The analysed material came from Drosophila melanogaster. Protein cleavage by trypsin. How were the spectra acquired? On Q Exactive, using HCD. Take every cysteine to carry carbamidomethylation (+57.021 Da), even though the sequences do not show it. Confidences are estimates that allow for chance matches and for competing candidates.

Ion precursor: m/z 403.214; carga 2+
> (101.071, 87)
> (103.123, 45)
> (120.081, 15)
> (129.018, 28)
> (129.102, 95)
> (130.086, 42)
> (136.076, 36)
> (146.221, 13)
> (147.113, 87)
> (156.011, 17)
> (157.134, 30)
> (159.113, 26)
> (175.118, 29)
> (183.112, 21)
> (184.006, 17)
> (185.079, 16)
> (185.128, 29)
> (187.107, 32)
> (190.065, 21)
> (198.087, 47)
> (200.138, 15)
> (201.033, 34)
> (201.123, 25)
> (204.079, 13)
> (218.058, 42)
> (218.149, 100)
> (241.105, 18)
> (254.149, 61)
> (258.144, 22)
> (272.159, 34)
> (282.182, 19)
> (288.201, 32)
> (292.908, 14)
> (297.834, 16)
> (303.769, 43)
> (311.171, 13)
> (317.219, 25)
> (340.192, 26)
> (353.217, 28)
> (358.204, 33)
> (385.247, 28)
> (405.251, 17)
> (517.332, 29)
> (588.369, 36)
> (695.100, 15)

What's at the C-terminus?
Lysine [K].

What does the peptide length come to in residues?
Number of residues: 8.

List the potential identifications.
1. GCALSVAK, secure

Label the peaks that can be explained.
129.102 y1-18 | 130.086 y1-17 | 147.113 y1 | 190.065 a2 | 200.138 y2-18 | 201.123 y2-17 | 218.058 b2 | 218.149 y2 | 254.149 int. ALS-18 | 258.144 int. SVA | 272.159 int. ALS | 317.219 y3 | 517.332 y5 | 588.369 y6

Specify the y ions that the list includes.
y1, y2, y3, y5 and y6.

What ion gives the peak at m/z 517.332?
The annotation at m/z 517.332 is y5, which stands for the last 5 residues (LSVAK), charge 1+.

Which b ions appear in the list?
b2.